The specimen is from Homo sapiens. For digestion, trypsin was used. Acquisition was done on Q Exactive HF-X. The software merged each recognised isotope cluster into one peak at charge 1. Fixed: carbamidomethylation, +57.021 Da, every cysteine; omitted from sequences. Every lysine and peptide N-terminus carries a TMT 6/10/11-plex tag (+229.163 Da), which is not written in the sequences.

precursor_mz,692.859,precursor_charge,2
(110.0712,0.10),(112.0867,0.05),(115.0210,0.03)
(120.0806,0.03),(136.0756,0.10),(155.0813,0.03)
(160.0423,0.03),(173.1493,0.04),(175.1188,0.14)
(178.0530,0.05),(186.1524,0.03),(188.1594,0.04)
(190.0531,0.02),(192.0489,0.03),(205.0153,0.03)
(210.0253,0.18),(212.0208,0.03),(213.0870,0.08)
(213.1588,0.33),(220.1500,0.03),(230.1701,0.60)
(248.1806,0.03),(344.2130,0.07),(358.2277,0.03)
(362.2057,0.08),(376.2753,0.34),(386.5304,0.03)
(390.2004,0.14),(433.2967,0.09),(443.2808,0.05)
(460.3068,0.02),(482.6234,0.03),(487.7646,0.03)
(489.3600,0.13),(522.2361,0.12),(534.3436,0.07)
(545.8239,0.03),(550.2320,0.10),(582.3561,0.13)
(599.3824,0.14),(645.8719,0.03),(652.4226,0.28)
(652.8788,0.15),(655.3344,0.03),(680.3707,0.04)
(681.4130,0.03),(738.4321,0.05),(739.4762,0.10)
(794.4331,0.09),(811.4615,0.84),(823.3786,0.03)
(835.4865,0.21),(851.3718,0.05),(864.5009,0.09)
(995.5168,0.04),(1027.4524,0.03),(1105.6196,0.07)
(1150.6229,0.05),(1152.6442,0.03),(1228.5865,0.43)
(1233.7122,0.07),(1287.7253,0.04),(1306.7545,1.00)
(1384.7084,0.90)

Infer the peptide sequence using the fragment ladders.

The precursor m/z of 692.859 at charge 2+ translates to a neutral mass of 1383.703 Da.

y ions, from the C-terminus, starting at water plus a proton (19.018):
y1 376.2753: +357.2575 = K(+229.16)
y2 433.2967: +57.0214 = G
y3 534.3436: +101.0469 = T
y4 681.4130: +147.0694 = F
y5 738.4321: +57.0191 = G
y6 835.4865: +97.0544 = P
y7 995.5168: +160.0303 = C(+57.02)
From: last y ion; to: whole peptide (MH+); difference: 389.19 = C(+57.02) with the terminal +229.16

b ions: N-terminus first, starting mass one proton (1.007):
b1 390.2004: +389.1931 = C(+57.02) with the terminal +229.16
b2 550.2320: +160.0316 = C(+57.02)
b 851.3718: +301.1398 = an unassigned stretch
Delta (MH+ - H2O - last b): 515.33 = an unassigned stretch

Spectrum assigned to CCPGFTGK (calc. 1383.704 Da).

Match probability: 0.99
Labelled peaks: 120.0806 is imm(F); 230.1701 is intact tag; 362.2057 is a1; 376.2753 is y1; 390.2004 is b1; 433.2967 is y2; 522.2361 is a2; 534.3436 is y3; 550.2320 is b2; 681.4130 is y4; 738.4321 is y5; 823.3786 is a5; 835.4865 is y6; 851.3718 is b5; 995.5168 is y7; 1384.7084 is precursor